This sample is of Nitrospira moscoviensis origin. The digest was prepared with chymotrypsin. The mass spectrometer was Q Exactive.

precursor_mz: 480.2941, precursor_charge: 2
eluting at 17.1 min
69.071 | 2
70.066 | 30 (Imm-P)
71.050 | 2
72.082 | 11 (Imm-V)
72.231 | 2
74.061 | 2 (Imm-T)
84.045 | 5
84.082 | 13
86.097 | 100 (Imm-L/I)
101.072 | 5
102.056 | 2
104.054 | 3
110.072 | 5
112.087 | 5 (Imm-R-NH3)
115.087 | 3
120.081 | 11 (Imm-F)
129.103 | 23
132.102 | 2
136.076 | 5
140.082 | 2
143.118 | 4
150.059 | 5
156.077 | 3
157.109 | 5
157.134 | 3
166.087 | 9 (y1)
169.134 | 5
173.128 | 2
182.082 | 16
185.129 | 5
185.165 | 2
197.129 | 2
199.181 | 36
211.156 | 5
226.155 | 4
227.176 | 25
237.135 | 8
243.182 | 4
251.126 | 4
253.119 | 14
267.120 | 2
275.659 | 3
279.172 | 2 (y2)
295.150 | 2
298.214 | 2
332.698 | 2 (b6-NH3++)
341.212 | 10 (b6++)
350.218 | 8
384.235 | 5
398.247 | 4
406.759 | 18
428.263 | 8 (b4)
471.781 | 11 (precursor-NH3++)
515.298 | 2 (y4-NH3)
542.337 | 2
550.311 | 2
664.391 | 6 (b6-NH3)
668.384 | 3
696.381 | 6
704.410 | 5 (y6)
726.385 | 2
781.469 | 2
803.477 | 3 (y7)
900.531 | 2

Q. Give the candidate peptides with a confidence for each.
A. RVTAPRLF
How sure: 99%

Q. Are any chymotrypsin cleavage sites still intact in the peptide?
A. n = 1; after L7.

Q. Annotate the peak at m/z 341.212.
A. Identity of m/z 341.212: b6++ - the first 6 residues (RVTAPR), charge 2+.

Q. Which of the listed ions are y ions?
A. y1, y2, y6 and y7.